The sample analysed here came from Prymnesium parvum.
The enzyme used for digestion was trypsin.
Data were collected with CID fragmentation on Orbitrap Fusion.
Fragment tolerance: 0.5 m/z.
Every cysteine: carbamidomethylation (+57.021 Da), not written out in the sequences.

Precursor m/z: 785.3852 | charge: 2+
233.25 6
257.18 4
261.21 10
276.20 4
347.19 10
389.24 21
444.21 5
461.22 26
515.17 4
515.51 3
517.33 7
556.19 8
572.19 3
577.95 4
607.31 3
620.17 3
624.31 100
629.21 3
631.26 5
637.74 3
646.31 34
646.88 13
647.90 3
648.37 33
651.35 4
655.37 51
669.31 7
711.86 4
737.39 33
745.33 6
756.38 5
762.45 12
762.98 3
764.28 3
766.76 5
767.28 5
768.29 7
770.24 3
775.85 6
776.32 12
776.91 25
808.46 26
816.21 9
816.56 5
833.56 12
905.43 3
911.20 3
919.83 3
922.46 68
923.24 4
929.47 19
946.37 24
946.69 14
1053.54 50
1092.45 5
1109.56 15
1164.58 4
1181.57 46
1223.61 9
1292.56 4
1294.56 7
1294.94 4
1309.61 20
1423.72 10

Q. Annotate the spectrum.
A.
  276.20 y2 +EK
  347.19 y3 +A
  461.22 y4 +N
  624.31 y5 +Y
  737.39 y6 +I
  808.46 y7 +A
  922.46 y8 +N
  1053.54 y9 +M
  1181.57 y10 +Q
  1309.61 y11 +Q
  655.37 y11(2+)
  711.86 y12(2+) +I
  261.21 b2 +FI
  389.24 b3 +Q
  517.33 b4 +Q
  648.37 b5 +M
  762.45 b6 +N
  833.56 b7 +A
  946.37 b8 +I
  1109.56 b9 +Y
  1223.61 b10 +N
  1294.56 b11 +A
  1423.72 b12 +E
  444.21 y4-NH3
  607.31 y5-NH3
  905.43 y8-NH3
  1164.58 y10-NH3
  1292.56 y11-NH3
  646.31 y11-H2O(2+)
  631.26 b5-NH3
  745.33 b6-NH3
  929.47 b8-NH3
  1092.45 b9-NH3
  233.25 a2
  776.32 precursor-H2O(2+)

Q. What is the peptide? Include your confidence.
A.
1. FIQQMNAIYNAEK (0.99)

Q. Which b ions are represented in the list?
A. b2, b3, b4, b5, b6, b7, b8, b9, b10, b11 and b12.

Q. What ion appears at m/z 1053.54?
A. Peak at m/z 1053.54, assigned y9: the last 9 residues (MNAIYNAEK), charge 1+.